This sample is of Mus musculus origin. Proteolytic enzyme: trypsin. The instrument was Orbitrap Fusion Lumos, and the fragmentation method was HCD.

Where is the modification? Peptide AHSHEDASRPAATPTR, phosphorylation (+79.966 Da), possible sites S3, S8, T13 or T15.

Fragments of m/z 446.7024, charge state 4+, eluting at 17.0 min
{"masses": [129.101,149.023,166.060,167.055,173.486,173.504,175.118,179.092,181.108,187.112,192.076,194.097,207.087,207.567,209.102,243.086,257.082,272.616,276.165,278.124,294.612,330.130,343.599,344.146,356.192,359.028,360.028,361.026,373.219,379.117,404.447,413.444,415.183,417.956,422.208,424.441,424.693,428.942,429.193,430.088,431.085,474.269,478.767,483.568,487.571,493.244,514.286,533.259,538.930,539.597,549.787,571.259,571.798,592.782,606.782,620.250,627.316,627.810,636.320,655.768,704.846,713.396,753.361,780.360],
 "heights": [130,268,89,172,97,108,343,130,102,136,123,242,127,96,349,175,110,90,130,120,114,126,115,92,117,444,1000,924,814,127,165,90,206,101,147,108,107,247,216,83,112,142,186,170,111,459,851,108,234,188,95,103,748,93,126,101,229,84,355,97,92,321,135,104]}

S3 fits y10 2+ at 514.286, y11 2+ at 571.798 and y12 2+ at 636.320; the alternative, S8, fails to. The fragment evidence, y10 2+ at 514.286, y11 2+ at 571.798 and y12 2+ at 636.320, agrees with S3 but not with T13. y3 at 373.219, y10 2+ at 514.286 and y11 2+ at 571.798 can be explained by S3 but not by T15. Site: S3. Peptide: AHS[Phospho]HEDASRPAATPTR.

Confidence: 0.99
Peak annotations: 175.118 y1, 181.108 a2, 187.112 y3 2+, 209.102 b2, 257.082 b4 2+, 272.616 b5-H3PO4 2+, 276.165 y2, 278.124 b3-H3PO4, 330.130 b6-H3PO4 2+, 356.192 y3-NH3, 373.219 y3, 379.117 b6 2+, 415.183 b4-H3PO4, 422.208 precursor-H3PO4 4+, 428.942 y15 4+, 429.193 y15 4+ M+1, 474.269 y4, 478.767 y9 2+, 514.286 y10 2+, 571.259 b11-H3PO4 2+, 571.798 y11 2+, 606.782 b12-H3PO4 2+, 620.250 b11 2+, 627.316 y12-H2O 2+, 627.810 y12-NH3 2+, 636.320 y12 2+, 655.768 b12 2+, 704.846 y13 2+, 713.396 y7